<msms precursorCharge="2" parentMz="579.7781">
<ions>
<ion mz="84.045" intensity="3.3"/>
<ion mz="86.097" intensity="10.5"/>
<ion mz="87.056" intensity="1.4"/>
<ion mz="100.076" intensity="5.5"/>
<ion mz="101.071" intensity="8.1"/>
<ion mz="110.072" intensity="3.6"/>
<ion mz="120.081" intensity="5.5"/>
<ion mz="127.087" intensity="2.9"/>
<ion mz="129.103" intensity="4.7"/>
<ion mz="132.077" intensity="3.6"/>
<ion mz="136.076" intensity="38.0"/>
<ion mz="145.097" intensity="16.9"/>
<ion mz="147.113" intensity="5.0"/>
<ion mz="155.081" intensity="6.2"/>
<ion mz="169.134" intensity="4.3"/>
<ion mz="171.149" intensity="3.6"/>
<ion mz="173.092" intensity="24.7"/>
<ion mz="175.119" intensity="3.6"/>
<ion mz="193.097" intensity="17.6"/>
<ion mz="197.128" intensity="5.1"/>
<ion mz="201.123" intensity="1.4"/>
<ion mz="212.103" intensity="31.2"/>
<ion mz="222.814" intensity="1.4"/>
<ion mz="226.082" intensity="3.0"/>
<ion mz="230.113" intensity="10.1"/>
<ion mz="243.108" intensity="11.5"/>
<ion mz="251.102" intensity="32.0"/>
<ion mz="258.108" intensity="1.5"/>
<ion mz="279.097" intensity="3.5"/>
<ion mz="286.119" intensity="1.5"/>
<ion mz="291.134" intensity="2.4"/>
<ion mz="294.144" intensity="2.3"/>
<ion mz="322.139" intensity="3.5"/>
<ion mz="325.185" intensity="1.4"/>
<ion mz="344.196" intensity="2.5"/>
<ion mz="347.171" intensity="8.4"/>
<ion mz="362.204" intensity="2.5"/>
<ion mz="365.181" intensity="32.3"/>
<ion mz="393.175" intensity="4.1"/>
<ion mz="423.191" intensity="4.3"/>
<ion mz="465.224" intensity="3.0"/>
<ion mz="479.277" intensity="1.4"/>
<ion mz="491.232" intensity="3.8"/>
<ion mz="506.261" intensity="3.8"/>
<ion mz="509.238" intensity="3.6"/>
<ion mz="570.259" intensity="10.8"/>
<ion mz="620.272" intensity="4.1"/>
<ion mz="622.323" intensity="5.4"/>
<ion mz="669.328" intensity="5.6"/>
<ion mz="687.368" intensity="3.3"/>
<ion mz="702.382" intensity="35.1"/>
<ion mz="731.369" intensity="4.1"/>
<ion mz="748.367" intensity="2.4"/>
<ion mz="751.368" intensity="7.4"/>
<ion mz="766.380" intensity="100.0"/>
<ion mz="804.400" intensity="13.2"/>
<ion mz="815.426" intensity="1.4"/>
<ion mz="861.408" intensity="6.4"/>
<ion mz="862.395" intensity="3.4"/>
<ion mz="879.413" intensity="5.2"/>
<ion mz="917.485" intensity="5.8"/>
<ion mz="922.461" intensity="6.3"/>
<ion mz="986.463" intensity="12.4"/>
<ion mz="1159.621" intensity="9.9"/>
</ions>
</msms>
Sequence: ATGYPVFM[Oxidation]EK (0.99)
Modifications: oxidation on M8
Formula: C53H79N11O16S
Precursor mass error: -0.9 ppm
Matched intensity: 66%
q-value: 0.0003
Source protein: Protein DJ-1 homolog A (DJ1A, Q9FPF0)
Species: Arabidopsis thaliana
Observed mass: 1157.542 Da
Residues whose order the peaks leave open: A1-T2, M8-E9
Interpreted peaks: 766.38: y6 | 136.08: imm(Y) | 702.38: y6-CH4SO | 365.18: a4 | 212.10: b3-H2O | 173.09: b2 | 145.10: a2 | 986.46: y8 | 570.26: y4 | 230.11: b3 | 922.46: y8-CH4SO | 155.08: b2-H2O | 669.33: y5 | 120.08: imm(F) | 197.13: internal PV | 147.11: y1 | 129.10: y1-H2O | 169.13: internal PV-CO | 423.19: y3 | 620.27: internal PVFM[Oxidation]E | 393.18: b4 | 491.23: internal PVFM[Oxidation] | 506.26: y4-CH4SO | 322.14: internal TGY | 84.05: imm(E-H2O) | 465.22: y7 2+ | 344.20: internal PVF | 748.37: y6-H2O

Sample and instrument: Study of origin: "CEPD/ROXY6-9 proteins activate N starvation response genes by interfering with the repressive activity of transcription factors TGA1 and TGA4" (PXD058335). Taxon: Arabidopsis thaliana. Conditions of this sample: strain: Col-0; material: root; treatment: biotin 150 µM, 1 h; extract: streptavidin pull-down of biotinylated proteins. The sample was digested using trypsin. Spectrometer: Q Exactive HF. The software merged each recognised isotope cluster into one peak at charge 1.